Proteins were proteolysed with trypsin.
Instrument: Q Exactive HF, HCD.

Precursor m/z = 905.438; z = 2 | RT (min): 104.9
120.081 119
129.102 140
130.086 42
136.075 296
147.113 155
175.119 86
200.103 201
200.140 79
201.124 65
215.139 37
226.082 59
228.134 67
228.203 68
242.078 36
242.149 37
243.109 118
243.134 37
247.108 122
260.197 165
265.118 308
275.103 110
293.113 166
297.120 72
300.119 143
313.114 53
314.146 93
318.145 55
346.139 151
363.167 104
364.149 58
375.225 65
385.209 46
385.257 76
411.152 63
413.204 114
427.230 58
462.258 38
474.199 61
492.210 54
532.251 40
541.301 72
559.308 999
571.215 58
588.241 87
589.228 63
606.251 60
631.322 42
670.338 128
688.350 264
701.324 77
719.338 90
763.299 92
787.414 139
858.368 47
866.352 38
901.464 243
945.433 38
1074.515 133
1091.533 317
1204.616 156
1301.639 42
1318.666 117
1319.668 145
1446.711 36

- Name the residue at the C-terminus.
  That is lysine (K).

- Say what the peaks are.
  y1 +K = 147.113; y2 +L = 260.197; y3 +D = 375.225; y4 +S = 462.258; y5 +P = 559.308; y6 +E = 688.350; y7 +V = 787.414; y8 +N = 901.464; y9 +W[Trp->Kynurenin] = 1091.533; y10 +I = 1204.616; y11 +N = 1318.666; y12 +Q = 1446.711; b2 +EY = 293.113; b3 +A = 364.149; b4 +Q = 492.210; b5 +N = 606.251; b6 +I = 719.338; y1-H2O = 129.102; y1-NH3 = 130.086; y5-H2O = 541.301; y6-H2O = 670.338; y7-H2O++ = 385.209; y9-NH3 = 1074.515; y11-NH3 = 1301.639; b2-H2O = 275.103; b3-H2O = 346.139; b4-H2O = 474.199; b5-H2O = 588.241; b5-NH3 = 589.228; b6-H2O = 701.324; a2 = 265.118; AQ internal = 200.103; NI-CO internal = 200.140; NI internal = 228.134; QN internal = 243.109; PSD internal = 300.119; AQN internal = 314.146; YAQ internal = 363.167; VEPS internal = 413.204; AQNI internal = 427.230; NIW[Trp->Kynurenin]N internal = 532.251; immonium Y = 136.075; y11 isotope = 1319.668

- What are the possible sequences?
  EYAQNIW[Trp->Kynurenin]NVEPSDLK
Probability correct: 90%
Close rivals: -